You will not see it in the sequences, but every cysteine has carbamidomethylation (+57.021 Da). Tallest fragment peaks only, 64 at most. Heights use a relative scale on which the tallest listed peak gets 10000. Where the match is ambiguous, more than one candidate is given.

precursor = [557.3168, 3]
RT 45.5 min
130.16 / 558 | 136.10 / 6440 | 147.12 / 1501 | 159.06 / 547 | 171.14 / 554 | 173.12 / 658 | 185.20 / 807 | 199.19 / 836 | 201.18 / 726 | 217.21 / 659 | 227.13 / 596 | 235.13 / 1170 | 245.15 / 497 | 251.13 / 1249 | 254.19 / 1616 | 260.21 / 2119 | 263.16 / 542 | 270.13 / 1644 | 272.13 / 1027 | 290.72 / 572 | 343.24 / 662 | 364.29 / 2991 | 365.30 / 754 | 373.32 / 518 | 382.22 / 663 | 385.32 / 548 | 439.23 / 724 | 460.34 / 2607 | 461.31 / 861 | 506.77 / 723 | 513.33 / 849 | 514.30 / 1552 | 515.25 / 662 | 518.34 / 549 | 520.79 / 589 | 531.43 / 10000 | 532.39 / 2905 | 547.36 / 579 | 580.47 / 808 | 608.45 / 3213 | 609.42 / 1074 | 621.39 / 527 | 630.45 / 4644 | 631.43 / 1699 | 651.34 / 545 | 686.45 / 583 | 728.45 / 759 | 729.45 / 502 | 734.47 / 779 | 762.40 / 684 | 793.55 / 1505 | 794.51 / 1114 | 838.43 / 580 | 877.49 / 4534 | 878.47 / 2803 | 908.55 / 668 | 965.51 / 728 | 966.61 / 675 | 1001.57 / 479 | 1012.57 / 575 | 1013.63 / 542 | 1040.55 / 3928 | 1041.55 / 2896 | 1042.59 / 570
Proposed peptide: LLHPFPGDYVASLLK (0.99)
PTMs: none | Calculated mass: 1668.9239 Da | Precursor mass error: +2.8 ppm | Cleavages seen: 12 of 14 | Protein match: Pyruvate flavodoxin/ferredoxin oxidoreductase domain protein (Nmar_0413, A9A5B0) | Position in protein: 555-569 | Precursor neutral mass: 1668.929 Da
Explained peaks:
- 130.16: y1-NH3
- 136.10: immonium Y
- 147.12: y1
- 199.19: a2
- 227.13: b2
- 260.21: y2
- 364.29: b3
- 365.30: b3 isotope
- 373.32: y3
- 439.23: b8++
- 460.34: y4
- 513.33: y5-H2O
- 520.79: b9++
- 531.43: y5
- 532.39: y5 isotope
- 580.47: a5
- 608.45: b5
- 609.42: b5 isotope
- 630.45: y6
- 631.43: y6 isotope
- 793.55: y7
- 877.49: b8
- 878.47: b8 isotope
- 908.55: y8
- 965.51: y9
- 1040.55: b9
- 1041.55: b9 isotope

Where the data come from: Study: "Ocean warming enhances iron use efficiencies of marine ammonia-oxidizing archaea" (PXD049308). Organism(s): Nitrosopumilus maritimus SCM1. Digest: trypsin. The instrument used was Orbitrap Fusion. Fragment masses are of low resolution, good to about 0.5 m/z.